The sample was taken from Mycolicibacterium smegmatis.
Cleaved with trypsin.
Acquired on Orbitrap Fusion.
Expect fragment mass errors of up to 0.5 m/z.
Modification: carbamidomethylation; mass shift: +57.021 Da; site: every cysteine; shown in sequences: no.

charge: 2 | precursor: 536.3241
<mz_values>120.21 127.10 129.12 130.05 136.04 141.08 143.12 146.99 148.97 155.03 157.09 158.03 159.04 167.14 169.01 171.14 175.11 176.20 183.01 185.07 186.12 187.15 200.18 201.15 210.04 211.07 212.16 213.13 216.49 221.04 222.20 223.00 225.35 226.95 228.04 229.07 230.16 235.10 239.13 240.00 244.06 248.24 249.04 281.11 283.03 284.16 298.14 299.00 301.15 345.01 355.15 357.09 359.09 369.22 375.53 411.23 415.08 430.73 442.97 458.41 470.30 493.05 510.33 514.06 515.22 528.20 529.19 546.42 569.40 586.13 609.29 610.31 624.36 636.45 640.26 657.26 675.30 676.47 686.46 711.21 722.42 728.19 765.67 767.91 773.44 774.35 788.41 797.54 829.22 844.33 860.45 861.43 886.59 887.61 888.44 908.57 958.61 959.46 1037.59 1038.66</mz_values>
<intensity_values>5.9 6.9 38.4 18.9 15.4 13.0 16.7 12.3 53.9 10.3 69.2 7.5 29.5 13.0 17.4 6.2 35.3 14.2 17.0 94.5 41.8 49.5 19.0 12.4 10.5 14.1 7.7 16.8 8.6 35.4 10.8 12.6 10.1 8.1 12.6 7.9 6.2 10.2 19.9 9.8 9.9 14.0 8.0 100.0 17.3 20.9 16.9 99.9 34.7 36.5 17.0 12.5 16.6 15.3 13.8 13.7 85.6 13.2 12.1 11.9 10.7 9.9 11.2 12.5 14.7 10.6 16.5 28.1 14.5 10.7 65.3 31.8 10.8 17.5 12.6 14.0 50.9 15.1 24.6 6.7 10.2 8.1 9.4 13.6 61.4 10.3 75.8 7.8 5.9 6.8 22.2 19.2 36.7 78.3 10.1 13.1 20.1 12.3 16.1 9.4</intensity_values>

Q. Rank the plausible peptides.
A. LAVIENLATK
Confidence in the match: 0.99
Also possible: n/a

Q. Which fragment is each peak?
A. y1-18 (129.12); y1 (146.99); a2 (157.09); b2-18 (167.14); b2 (185.07); y2 (248.24); b3 (284.16); a4 (369.22); y5 (546.42); b6 (640.26); y6 (675.30); y6 M+1 (676.47); y7 (788.41); y8 (887.61); y8 M+1 (888.44); y9 (958.61); y9 M+1 (959.46)